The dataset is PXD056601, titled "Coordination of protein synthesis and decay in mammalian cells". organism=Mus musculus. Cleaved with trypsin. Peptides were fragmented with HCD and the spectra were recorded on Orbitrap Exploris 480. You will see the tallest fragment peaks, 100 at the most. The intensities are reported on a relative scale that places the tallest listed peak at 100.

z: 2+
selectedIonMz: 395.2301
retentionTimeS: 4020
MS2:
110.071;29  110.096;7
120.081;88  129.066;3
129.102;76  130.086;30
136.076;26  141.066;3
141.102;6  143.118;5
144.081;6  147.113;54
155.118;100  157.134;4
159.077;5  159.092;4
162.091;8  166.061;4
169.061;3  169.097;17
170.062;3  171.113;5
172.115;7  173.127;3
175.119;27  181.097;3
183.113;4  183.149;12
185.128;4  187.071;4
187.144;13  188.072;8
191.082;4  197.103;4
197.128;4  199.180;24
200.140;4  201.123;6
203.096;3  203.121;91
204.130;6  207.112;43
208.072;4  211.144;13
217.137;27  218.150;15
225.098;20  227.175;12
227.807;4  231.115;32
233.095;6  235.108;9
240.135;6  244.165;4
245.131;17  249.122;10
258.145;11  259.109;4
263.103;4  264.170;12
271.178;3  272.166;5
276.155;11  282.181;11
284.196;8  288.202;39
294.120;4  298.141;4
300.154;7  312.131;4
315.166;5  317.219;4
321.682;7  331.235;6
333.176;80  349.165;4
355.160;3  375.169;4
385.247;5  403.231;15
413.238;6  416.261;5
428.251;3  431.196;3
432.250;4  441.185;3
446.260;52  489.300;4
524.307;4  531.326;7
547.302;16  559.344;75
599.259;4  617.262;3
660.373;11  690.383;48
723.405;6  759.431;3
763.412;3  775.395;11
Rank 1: VMLIGEK
Confidence in the match: very high
Error: -1.2 ppm; Explained intensity: 40%; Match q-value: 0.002; Organism: Mus musculus; Precursor neutral mass: 788.446 Da; Order not shown by the fragments: none
Peaks accounted for: 129.102 y1-H2O, 130.086 y1-NH3, 147.113 y1, 203.121 a2, 231.115 b2, 258.145 y2-H2O, 276.155 y2, 284.196 int LIG, 300.154 int IGE, 315.166 y3-H2O, 333.176 y3, 413.238 int LIGE, 428.251 y4-H2O, 446.260 y4, 559.344 y5, 690.383 y6